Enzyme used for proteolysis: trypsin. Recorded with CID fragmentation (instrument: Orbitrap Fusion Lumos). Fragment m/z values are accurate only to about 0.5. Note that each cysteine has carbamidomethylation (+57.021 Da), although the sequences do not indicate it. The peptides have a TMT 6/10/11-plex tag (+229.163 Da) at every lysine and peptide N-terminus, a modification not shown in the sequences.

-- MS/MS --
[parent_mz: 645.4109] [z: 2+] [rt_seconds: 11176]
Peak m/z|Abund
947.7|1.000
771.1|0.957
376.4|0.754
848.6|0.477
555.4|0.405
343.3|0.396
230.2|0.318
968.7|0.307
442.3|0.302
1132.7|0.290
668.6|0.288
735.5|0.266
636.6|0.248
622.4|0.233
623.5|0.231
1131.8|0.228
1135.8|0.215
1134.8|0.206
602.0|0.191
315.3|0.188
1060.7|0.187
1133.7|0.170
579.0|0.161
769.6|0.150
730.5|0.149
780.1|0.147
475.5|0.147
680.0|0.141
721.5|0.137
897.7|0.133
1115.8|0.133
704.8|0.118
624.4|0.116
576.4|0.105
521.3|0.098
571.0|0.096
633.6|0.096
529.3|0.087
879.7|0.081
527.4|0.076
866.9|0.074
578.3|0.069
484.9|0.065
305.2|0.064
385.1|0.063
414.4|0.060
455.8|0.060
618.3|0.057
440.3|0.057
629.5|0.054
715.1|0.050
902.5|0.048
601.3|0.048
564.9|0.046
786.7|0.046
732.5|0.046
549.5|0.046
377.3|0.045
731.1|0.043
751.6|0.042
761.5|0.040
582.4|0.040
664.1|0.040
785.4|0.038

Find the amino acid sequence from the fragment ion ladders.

Precursor: m/z 645.4109; charge: 2+; neutral mass: 1288.807 Da.

Start at 19.018 (water plus a proton) and follow the y series from the C-terminus:
y? 521.3: +502.3 = a stretch of undetermined residues
y? 622.4: +101.1 = T
y? 735.5: +113.1 = L/I
y? 848.6: +113.1 = L/I
y? 947.7: +99.1 = V
Going from the last y ion to the whole peptide (MH+): 342.1 = L/I with the terminal +229.16

b series, N-terminal residue first, counted from a proton (1.007):
b1 343.3: +342.3 = L/I with the terminal +229.16
b2 442.3: +99.0 = V
b3 555.4: +113.1 = L/I
b4 668.6: +113.2 = L/I
b5 769.6: +101.0 = T
b6 897.7: +128.1 = Q
b7 968.7: +71.0 = A
b8 1115.8: +147.1 = F
Step from the last b ion to MH+ less water: 156.0 = R

The match is the peptide IVLLTQAFR. Its calculated mass is 1288.807 Da. The masses do not tell L from I, so that choice is not read from the ladders.

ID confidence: 0.99
Fragment annotation:
y2-NH3: 305.2
a1: 315.3
b1: 343.3
a2: 414.4
b2: 442.3
y4: 521.3
a3: 527.4
b3: 555.4
y5: 622.4
p-H2O 2+: 636.6
b4: 668.6
y6: 735.5
b5-H2O: 751.6
b5: 769.6
y7: 848.6
b6-H2O: 879.7
b6: 897.7
y8: 947.7
b7: 968.7
b8: 1115.8